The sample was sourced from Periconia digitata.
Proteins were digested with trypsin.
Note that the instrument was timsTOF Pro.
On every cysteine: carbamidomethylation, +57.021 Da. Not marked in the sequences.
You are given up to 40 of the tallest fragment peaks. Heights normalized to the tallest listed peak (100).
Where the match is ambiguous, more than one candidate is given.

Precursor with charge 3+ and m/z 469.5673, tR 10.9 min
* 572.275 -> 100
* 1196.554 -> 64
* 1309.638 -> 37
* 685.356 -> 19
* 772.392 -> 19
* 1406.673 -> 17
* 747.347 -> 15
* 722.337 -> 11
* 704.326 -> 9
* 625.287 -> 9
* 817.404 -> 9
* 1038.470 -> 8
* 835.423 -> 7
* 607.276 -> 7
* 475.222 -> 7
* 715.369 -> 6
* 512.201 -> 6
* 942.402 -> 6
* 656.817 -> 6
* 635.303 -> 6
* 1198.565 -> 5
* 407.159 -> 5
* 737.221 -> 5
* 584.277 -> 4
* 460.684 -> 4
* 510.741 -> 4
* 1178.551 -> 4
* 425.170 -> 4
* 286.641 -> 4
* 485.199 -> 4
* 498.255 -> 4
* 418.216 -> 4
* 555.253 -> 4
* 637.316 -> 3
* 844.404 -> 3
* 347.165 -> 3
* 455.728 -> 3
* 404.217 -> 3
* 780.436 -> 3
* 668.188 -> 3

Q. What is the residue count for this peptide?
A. 13 residues long.

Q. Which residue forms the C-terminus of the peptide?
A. R = arginine.

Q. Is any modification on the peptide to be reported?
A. No, there is none to report.

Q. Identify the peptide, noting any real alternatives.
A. PISAEHSIPQGDR (0.99)

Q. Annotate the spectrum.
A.
y5++	286.641
y3	347.165
b8++	418.216
y4	475.222
b5	498.255
y9-H2O++	510.741
y5-NH3	555.253
y5	572.275
b6	635.303
y6	685.356
b7-H2O	704.326
b7	722.337
y7	772.392
b8	835.423
y11-H2O	1178.551
y11	1196.554
y12	1309.638

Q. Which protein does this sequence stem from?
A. Ammonium transporter (PDIGIT_LOCUS8300, A0A9W4UFG2), residues 462 to 474.

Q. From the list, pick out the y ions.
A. y3, y4, y5, y6, y7, y11 and y12.